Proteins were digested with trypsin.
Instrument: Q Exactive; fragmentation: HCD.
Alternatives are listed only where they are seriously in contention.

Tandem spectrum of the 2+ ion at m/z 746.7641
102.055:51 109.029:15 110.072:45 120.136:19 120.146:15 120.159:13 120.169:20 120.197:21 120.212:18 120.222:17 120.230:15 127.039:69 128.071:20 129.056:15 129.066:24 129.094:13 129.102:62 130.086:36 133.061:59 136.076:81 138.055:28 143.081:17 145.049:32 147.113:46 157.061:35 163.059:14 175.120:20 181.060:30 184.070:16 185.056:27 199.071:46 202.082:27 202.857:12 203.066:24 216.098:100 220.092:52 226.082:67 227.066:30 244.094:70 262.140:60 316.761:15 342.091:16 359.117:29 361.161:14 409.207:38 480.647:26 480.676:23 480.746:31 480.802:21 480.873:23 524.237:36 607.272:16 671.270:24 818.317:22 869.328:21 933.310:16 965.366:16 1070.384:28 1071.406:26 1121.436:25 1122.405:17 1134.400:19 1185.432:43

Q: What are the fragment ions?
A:
  102.06 imm E
  129.10 y1-H2O+
  130.09 y1-NH3+
  147.11 y1+
  216.10 a2+
  226.08 b2-H2O+
  227.07 b2-NH3+
  244.09 b2+
  262.14 y2+
  342.09 b3-NH3+
  359.12 b3+
  409.21 y3+
  524.24 y4+
  607.27 y5-CH4SO+
  671.27 y5+
  818.32 y6+
  869.33 y7-CH4SO+
  1134.40 y9+
  1185.43 y10-CH4SO+

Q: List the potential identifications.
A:
- NEDSNDM[Oxidation]M[Oxidation]DFDK	very high, 99%